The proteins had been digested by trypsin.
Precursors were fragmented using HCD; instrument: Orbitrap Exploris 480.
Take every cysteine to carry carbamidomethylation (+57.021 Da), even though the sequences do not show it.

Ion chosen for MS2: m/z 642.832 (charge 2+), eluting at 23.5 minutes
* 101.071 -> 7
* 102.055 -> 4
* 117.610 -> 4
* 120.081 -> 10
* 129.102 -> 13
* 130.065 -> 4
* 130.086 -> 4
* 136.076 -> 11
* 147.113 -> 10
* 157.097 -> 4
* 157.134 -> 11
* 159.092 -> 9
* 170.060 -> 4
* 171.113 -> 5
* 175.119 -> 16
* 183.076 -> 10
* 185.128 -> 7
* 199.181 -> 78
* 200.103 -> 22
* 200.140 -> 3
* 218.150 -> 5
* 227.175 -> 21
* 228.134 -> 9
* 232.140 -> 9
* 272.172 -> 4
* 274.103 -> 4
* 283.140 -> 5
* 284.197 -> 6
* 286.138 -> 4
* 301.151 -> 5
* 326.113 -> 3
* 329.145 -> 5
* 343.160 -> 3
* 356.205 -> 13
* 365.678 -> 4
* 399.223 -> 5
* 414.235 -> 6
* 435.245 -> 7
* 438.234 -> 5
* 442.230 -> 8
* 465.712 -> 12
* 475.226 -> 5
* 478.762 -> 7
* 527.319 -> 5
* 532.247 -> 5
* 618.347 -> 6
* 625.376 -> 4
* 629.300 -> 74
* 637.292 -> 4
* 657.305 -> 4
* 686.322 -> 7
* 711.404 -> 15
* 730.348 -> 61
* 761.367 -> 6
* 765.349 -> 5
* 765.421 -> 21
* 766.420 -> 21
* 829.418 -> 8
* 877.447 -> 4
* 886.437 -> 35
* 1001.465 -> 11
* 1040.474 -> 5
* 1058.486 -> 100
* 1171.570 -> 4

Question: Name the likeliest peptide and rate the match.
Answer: LIGDGVTPGNEGR
Reliability: 0.99

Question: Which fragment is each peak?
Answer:
102.055 imm(E)
129.102 GV-CO internal
157.097 GV internal
171.113 IG internal
175.119 y1
199.181 a2
227.175 b2
232.140 y2
284.197 b3
286.138 IGD internal
329.145 GDGV internal
343.160 IGDG internal
365.678 y7^2+
399.223 b4
438.234 b5-H2O
475.226 y4
532.247 y5
629.300 y6
730.348 y7
829.418 y8
886.437 y9
1001.465 y10
1040.474 y11-H2O
1058.486 y11
1171.570 y12

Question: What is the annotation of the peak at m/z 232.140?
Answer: The peak at m/z 232.140 belongs to y2, i.e. the last 2 residues (GR), charge 1+.

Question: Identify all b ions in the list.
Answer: b2, b3 and b4.

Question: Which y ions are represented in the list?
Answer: y1, y2, y4, y5, y6, y7, y8, y9, y10, y11 and y12.